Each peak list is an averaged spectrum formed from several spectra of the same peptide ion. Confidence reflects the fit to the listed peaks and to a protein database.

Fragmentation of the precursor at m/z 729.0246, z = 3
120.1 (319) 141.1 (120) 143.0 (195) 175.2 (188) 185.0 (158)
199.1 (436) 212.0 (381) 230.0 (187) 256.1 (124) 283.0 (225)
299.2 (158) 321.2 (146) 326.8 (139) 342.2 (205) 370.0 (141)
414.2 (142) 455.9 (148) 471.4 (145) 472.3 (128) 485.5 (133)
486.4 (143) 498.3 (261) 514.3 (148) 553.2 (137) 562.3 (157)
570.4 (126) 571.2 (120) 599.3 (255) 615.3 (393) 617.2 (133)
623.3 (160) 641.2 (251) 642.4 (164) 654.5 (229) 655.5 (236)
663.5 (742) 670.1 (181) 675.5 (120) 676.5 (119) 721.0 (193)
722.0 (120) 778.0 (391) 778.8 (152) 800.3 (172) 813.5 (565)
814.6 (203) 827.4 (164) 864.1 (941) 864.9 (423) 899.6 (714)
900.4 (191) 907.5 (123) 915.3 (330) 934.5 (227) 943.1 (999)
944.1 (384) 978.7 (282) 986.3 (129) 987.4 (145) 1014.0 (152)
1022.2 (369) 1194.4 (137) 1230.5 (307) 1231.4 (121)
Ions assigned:
  175.2 y1 +R
  570.4 y5
  641.2 y6 +A
  321.2 y6²⁺
  827.4 y8 +AD
  414.2 y8²⁺
  599.3 y12²⁺
  663.5 y13²⁺ +Q
  721.0 y14²⁺ +D
  778.0 y15²⁺ +N
  813.5 y16²⁺ +A
  864.1 y17²⁺ +T
  899.6 y18²⁺ +A
  943.1 y19²⁺ +S
  978.7 y20²⁺ +A
  1022.2 y21²⁺ +S
  143.0 b2 +AA
  230.0 b3 +S
  212.0 b3-H2O
  283.0 b4-H2O
  514.3 b12-H2O²⁺
Best hit: AASASATANDQGVVDADAAARPR
Reliability: 0.99
Theoretical neutral mass: 2184.0519 Da
Share of listed intensity explained: 48%
Backbone bonds with an ion: 14 of 22
Order not fixed by the main ion series: G12-D15, A16-D17, A19-P22

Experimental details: Organism(s): Zea mays. Fragmentation technique: HCD. Fragment m/z values are accurate only to about 0.5.